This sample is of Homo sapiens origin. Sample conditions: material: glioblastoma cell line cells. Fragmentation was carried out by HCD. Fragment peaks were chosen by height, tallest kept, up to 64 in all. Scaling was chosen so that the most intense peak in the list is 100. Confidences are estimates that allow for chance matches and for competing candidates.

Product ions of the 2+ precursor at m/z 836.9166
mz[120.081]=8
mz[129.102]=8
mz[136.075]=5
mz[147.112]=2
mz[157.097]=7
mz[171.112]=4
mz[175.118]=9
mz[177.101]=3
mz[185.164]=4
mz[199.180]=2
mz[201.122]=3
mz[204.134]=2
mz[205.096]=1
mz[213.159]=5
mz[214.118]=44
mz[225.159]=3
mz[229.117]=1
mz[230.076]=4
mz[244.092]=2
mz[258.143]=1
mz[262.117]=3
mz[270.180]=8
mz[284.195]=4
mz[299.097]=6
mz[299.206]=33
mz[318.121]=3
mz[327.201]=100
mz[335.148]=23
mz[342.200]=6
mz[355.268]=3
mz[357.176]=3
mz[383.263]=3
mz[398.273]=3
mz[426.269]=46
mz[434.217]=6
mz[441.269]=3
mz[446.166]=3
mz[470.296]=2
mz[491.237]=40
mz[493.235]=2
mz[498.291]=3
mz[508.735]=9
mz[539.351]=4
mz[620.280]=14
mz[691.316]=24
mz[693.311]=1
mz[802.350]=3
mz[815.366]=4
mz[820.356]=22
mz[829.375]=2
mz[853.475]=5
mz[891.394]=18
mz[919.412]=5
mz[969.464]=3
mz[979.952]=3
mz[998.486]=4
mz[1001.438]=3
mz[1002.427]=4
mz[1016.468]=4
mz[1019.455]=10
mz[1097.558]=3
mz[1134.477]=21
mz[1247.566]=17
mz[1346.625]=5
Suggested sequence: (+43.01)-LGLVLDQAEAEGVC(+57.02)R, probability 99%
Calculated mass: 1671.8250 Da; Explained intensity: 84%; Backbone bonds with an ion: 14 of 14; From protein: Calcyphosin (CAPS, Q13938); Protein's organism: Homo sapiens
Annotation: a1 at 129.102, b1 at 157.097, int. GL at 171.112, y1 at 175.118, int. LV-CO at 185.164, int. LD-CO at 201.122, int. LV at 213.159, b2 at 214.118, int. LD at 229.117, int. DQ at 244.092, int. GLV at 270.180, a3 at 299.206, y2-NH3 at 318.121, b3 at 327.201, y2 at 335.148, int. LDQ at 357.176, int. GLVL at 383.263, a4 at 398.273, b4 at 426.269, y3 at 434.217, int. LVLD at 441.269, int. EGVC(+57.02) at 446.166, y4 at 491.237, b5 at 539.351, y5 at 620.280, y6 at 691.316, y7-H2O at 802.350, y7 at 820.356, b8 at 853.475, y8 at 891.394, y9-H2O at 1001.438, y9-NH3 at 1002.427, y9 at 1019.455, y10 at 1134.477, y11 at 1247.566, y12 at 1346.625